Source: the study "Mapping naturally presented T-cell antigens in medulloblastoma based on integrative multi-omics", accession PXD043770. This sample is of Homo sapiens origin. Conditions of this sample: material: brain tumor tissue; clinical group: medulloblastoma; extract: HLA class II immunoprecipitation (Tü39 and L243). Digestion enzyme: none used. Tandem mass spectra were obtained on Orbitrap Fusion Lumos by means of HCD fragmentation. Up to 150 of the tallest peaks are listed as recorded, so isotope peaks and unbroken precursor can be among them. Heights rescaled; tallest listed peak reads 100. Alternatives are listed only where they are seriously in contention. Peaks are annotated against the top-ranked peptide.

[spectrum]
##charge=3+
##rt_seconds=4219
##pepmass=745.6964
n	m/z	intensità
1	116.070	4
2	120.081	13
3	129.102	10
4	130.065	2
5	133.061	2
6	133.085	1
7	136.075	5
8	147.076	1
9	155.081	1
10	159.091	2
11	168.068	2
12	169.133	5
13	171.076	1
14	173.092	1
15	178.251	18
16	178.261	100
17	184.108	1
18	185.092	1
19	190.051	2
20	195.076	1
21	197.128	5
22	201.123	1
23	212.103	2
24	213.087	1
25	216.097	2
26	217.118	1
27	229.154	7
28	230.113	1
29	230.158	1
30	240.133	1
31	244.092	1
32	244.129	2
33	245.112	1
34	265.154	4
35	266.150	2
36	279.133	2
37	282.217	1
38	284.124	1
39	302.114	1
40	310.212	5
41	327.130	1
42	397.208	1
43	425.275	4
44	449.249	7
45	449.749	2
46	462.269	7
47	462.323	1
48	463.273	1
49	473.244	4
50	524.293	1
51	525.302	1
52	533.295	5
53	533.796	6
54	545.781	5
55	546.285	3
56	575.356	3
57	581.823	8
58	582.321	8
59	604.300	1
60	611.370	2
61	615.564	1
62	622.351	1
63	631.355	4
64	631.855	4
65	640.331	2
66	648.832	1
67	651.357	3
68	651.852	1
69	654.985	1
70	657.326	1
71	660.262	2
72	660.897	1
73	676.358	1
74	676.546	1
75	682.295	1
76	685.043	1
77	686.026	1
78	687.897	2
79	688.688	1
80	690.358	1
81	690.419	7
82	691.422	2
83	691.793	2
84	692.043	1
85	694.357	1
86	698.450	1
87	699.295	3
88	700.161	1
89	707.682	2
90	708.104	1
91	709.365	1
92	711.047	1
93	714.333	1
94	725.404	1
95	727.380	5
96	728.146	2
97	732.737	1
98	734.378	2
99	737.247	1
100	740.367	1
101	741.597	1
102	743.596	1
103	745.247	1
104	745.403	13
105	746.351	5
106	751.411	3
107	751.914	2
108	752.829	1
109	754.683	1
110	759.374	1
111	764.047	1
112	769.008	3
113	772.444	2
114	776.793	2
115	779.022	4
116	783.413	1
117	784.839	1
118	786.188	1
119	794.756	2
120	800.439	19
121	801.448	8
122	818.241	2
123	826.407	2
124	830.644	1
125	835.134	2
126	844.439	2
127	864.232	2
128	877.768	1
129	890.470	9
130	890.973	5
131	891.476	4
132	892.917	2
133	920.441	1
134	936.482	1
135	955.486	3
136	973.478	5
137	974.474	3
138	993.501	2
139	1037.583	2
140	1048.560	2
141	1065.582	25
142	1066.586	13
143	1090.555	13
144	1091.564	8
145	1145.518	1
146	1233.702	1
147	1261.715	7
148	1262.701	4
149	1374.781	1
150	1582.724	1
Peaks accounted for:
y2: 265.154
y5: 694.357
y7: 936.482
y8: 993.501
y9: 1090.555
y9++: 545.781
y19+++: 707.682
b2: 212.103
b3: 327.130
b6: 660.262
b11: 1145.518
b17++: 892.917
b2-NH3: 195.076
b16-H2O++: 826.407
a2: 184.108
F immonium: 120.081
W immonium: 159.091
y9++ 13C: 546.285
y9 13C: 1091.564
Peptide: NPDGFEKAASQPGELKDWFV
Conf.: 0.90
Formula: C102H147N25O32; Monoisotopic mass: 2234.0644 Da; Explained intensity: 12%; Bonds covered: 10 of 19; Protein's organism: Homo sapiens; Observed mass: 2234.067 Da